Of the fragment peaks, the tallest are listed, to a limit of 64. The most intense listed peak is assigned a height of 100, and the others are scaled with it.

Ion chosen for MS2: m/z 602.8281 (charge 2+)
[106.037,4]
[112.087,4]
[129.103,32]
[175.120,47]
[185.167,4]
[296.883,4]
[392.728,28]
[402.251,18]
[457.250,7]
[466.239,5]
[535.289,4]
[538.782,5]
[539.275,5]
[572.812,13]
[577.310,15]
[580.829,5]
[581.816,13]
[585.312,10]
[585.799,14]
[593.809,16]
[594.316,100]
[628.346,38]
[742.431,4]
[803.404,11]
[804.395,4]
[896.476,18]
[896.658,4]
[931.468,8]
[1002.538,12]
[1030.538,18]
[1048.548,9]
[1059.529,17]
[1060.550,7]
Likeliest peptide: KYERPEQVR
Confidence in the match: almost certain
Modifications: none
Error: +4.7 ppm
Matched intensity: 70%
Backbone bonds with an ion: 7 of 8
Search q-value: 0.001
Source protein: Periplasmic chaperone PpiD (C3Y92_03140, A0A4P6HMG5)
Residues: 260-268
Observed mass: 1203.642 Da
Fragment ions: 594.316 precursor-NH3^2 | 175.120 y1 | 628.346 y5 | 392.728 y6^2 | 896.476 y7-NH3 | 402.251 y3 | 1030.538 b8 | 1059.529 y8-NH3 | 577.310 b4 | 1002.538 a8 | 803.404 b6 | 931.468 b7 | 457.250 y7^2 | 466.239 b7^2 | 538.782 y8^2 | 112.087 imm. R-NH3

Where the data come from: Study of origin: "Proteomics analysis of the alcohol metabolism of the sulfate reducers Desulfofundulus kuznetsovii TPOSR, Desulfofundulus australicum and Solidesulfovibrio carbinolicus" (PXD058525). Label-free proteomics of sulfate-reducing bacteria grown on different alcohols as electron donors, with lactate as a non-alcohol control, to identify the alcohol dehydrogenases and aldehyde oxidoreductases used. Desulfofundulus kuznetsovii TPOSR was grown on methanol, ethanol, propanediols, butanol, pentanol and heptanol, with and without cobalt and vitamin B12. Desulfofundulus australicum and Solidesulfovibrio carbinolicus were grown on methanol, ethanol and lactate, in biological triplicates. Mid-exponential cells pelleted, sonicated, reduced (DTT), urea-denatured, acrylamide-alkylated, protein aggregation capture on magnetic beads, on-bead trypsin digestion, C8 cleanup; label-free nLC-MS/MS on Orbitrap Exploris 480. Recorded for this sample: material: cells; genotype: wild type; treatment: electron donor: ethanol; dose: 20 mM; medium: sulfate basal medium with cobalt and vitamin B12; time: mid-exponential phase. The protease here was trypsin. These are HCD spectra acquired on Orbitrap Exploris 480.